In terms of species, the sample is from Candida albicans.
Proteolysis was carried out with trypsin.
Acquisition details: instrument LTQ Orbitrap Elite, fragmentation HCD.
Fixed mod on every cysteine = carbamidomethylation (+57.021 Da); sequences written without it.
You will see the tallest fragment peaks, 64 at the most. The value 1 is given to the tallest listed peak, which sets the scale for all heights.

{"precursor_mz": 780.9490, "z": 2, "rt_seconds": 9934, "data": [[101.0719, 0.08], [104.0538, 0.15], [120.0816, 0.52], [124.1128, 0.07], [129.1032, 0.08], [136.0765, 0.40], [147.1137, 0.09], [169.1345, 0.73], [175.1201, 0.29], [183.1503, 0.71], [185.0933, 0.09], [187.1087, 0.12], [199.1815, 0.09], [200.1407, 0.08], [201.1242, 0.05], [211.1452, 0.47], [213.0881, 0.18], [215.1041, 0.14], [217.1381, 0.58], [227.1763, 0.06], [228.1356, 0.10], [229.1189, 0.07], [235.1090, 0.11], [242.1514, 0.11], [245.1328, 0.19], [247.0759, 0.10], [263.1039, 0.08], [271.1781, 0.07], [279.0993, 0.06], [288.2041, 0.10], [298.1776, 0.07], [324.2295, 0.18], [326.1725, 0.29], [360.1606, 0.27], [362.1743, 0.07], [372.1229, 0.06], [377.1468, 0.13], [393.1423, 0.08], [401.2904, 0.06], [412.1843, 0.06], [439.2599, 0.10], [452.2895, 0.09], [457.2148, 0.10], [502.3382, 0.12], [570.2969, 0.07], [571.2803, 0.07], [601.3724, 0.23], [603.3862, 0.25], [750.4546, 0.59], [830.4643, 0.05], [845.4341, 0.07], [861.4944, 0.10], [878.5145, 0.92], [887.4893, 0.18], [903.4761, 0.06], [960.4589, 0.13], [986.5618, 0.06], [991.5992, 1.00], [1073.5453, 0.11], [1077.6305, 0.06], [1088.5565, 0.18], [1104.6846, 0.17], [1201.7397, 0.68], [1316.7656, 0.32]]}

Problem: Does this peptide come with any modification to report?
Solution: None.

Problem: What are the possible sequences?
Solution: {"LMDPILQFTTIIR": 0.99}

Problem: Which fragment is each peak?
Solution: 101.0719 Imm-Q, 104.0538 Imm-M, 120.0816 Imm-F, 175.1201 y1, 183.1503 internal PI-CO, 185.0933 internal DP-CO, 199.1815 internal IL-CO, 211.1452 internal PI, 213.0881 internal DP, 217.1381 a2, 227.1763 internal IL, 242.1514 internal LQ, 245.1328 b2, 247.0759 internal MD, 271.1781 y2-NH3, 288.2041 y2, 324.2295 internal PIL, 326.1725 internal DPI, 360.1606 b3, 401.2904 y3, 439.2599 internal DPIL, 452.2895 internal PILQ, 457.2148 b4, 502.3382 y4, 570.2969 b5, 601.3724 y10^2, 603.3862 y5, 750.4546 y6, 861.4944 y7-NH3, 878.5145 y7, 991.5992 y8, 1104.6846 y9, 1201.7397 y10, 1316.7656 y11

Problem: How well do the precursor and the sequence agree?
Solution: Error +5.7 ppm vs. calculated m/z 780.9445.

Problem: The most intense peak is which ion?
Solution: m/z 991.5992 is labelled y8, which refers to the last 8 residues (LQFTTIIR), charge 1+.

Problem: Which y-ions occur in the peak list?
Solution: y1, y2, y3, y4, y5, y6, y7, y8, y9, y10 and y11.